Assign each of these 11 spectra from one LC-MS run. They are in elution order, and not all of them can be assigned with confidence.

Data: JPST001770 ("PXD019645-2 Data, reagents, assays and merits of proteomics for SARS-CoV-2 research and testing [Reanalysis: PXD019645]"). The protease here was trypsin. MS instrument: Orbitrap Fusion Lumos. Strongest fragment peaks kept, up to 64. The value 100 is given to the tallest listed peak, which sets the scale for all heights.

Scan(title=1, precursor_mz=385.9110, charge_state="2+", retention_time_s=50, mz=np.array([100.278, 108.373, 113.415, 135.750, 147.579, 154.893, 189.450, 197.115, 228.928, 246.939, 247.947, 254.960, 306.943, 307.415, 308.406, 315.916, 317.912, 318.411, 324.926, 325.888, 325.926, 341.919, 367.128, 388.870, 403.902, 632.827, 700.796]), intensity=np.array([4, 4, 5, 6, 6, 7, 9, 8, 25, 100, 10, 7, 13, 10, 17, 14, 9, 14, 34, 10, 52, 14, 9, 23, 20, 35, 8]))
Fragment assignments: -
Best candidate: no confident match

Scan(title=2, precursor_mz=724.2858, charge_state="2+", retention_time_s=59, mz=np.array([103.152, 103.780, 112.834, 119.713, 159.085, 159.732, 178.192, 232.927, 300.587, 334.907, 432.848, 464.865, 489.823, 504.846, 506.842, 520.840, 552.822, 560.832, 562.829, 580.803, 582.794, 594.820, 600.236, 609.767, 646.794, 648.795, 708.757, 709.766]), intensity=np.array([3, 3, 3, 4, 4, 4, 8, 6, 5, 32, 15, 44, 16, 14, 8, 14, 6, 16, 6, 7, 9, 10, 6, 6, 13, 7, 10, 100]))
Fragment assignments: -
Best candidate: none found

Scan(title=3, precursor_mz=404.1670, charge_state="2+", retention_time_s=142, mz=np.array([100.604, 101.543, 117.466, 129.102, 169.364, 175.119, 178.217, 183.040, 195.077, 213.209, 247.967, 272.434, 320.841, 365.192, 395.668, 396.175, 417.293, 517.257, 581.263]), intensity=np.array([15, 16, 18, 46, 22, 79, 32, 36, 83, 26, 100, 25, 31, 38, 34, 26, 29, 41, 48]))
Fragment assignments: -
Best candidate: no reliable match

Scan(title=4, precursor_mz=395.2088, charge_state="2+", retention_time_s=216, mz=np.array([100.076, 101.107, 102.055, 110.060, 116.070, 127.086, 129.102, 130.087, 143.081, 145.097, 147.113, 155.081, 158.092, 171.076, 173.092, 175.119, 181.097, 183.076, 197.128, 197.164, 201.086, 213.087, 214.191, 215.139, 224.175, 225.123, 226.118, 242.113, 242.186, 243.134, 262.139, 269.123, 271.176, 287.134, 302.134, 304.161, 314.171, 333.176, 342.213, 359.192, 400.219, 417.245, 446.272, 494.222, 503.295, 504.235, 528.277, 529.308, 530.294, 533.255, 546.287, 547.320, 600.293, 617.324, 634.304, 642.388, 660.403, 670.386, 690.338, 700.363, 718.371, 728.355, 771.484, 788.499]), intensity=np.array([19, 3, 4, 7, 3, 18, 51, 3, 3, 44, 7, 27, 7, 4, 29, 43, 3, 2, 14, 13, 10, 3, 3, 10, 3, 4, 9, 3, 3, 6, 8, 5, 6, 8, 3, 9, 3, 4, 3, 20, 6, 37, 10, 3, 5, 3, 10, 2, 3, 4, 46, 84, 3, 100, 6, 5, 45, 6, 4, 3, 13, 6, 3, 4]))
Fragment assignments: {"175.119": "y1+ +R", "304.161": "y2+ +E", "417.245": "y3+ +L", "546.287": "y4+ +E", "617.324": "y5+ +A", "718.371": "y6+ +T", "173.092": "b2+ +AT", "158.092": "y1-NH3+", "287.134": "y2-NH3+", "400.219": "y3-NH3+", "528.277": "y4-H2O+", "600.293": "y5-NH3+", "700.363": "y6-H2O+", "155.081": "b2-H2O+", "226.118": "b3-H2O+", "145.097": "a2+", "183.076": "int. AE-H2O", "201.086": "int. AE", "215.139": "int. EL-CO", "225.123": "int. EL-H2O", "243.134": "int. EL", "302.134": "int. TAE", "314.171": "int. AEL", "102.055": "immonium E"}
Best candidate: ATAELER (95%)
Theoretical neutral mass: 788.4028 Da
Intensity explained: 52%

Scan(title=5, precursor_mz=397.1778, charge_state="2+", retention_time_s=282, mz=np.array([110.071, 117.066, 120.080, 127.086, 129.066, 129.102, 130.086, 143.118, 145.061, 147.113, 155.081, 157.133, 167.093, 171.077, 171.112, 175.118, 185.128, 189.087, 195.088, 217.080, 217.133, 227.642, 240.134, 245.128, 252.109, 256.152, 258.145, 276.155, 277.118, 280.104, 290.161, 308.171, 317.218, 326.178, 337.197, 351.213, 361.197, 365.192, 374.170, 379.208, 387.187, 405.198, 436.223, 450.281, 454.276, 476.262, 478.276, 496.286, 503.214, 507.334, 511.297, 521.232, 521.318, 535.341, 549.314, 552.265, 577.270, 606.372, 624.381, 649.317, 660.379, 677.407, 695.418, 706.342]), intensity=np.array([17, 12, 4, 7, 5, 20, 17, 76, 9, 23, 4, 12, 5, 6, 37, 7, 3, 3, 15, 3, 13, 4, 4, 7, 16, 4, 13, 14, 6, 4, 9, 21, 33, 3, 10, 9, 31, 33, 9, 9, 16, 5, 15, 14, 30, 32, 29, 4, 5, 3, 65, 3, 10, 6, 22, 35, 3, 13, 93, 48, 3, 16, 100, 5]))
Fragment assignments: -
Best candidate: unknown

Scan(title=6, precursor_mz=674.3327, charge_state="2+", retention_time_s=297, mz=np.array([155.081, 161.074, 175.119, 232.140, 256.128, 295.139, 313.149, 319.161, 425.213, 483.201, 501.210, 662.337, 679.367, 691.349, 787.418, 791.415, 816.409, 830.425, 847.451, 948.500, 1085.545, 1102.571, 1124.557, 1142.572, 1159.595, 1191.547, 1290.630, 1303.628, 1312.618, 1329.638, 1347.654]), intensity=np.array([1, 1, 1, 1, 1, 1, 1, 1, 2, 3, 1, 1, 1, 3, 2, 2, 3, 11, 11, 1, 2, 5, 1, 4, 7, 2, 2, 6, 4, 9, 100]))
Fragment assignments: -
Best candidate: not identified

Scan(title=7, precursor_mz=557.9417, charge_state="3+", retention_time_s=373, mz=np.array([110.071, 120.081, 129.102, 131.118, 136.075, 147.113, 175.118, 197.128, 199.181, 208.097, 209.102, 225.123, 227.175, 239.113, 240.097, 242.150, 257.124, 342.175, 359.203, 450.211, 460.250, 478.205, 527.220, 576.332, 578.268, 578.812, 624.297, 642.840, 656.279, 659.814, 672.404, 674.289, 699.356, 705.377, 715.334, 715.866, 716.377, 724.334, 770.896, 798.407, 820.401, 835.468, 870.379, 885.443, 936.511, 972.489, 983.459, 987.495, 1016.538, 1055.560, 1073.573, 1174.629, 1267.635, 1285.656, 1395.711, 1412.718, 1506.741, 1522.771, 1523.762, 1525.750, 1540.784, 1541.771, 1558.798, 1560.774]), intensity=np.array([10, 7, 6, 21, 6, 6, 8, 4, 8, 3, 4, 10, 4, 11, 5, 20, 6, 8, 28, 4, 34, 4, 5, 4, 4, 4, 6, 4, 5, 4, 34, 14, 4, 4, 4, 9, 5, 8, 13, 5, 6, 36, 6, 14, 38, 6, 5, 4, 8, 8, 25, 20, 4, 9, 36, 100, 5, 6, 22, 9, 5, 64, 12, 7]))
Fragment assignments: -
Best candidate: none found

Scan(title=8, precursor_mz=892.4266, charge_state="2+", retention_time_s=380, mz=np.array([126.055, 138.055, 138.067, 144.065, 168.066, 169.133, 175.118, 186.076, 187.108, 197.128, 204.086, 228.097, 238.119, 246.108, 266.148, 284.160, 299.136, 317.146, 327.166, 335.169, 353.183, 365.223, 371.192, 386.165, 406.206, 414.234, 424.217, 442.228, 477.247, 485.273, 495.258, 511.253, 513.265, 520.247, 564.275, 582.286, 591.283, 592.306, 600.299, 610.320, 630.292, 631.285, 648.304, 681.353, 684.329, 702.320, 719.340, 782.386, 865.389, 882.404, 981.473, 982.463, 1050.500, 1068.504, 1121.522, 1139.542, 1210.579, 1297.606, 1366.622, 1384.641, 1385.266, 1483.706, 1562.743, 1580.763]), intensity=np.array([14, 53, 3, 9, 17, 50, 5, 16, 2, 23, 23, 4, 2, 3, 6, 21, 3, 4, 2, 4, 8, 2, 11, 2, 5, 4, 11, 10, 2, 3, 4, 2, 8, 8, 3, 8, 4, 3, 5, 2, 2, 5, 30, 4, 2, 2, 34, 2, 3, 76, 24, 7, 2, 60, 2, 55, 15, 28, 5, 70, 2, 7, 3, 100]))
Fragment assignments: -
Best candidate: not identified

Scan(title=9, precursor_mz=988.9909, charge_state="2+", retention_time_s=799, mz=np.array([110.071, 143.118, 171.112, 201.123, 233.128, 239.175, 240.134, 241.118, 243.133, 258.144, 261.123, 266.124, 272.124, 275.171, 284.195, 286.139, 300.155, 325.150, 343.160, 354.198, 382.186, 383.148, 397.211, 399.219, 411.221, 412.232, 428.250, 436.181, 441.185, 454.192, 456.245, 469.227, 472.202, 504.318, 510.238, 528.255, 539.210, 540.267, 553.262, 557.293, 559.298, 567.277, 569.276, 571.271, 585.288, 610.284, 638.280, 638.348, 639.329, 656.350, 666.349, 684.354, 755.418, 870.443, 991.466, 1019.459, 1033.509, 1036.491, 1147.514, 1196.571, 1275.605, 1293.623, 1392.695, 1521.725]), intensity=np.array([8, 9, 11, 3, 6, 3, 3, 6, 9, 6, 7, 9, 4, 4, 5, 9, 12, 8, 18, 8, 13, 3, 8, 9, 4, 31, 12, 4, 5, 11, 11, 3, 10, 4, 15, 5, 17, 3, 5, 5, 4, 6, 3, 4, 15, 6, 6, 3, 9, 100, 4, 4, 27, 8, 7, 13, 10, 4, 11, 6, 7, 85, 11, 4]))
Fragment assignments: -
Best candidate: no confident match

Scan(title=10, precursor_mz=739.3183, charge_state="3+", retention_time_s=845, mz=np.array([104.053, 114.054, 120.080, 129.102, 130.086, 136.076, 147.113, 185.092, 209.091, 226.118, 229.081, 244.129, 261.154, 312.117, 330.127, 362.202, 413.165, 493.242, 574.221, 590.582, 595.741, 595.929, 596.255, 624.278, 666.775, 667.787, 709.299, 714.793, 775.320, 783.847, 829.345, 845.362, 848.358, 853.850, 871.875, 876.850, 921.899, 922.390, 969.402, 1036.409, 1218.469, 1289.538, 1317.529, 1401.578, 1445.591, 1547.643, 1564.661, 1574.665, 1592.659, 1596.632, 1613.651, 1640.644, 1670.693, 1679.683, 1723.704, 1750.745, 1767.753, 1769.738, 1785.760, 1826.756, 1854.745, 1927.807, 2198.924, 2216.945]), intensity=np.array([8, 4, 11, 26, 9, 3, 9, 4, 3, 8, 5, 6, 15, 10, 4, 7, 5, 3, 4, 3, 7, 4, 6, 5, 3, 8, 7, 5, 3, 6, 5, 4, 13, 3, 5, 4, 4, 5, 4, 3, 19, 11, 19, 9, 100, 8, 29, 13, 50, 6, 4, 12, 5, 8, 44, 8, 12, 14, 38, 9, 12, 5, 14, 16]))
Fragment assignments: -
Best candidate: no confident match

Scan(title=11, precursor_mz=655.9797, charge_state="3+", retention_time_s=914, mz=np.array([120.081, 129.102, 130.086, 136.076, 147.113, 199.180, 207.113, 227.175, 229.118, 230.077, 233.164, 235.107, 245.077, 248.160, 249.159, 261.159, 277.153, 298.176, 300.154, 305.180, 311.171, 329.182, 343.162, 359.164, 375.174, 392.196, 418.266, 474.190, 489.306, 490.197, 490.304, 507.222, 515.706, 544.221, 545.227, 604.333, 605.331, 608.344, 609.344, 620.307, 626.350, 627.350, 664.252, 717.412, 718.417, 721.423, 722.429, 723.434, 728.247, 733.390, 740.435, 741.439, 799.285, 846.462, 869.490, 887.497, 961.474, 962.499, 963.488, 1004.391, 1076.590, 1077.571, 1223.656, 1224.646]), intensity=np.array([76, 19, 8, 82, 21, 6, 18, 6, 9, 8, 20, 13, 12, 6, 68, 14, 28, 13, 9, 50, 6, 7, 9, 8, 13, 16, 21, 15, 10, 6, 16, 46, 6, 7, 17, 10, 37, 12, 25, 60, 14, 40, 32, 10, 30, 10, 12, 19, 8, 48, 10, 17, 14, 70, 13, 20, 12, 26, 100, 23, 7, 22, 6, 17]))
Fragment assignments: -
Best candidate: unidentified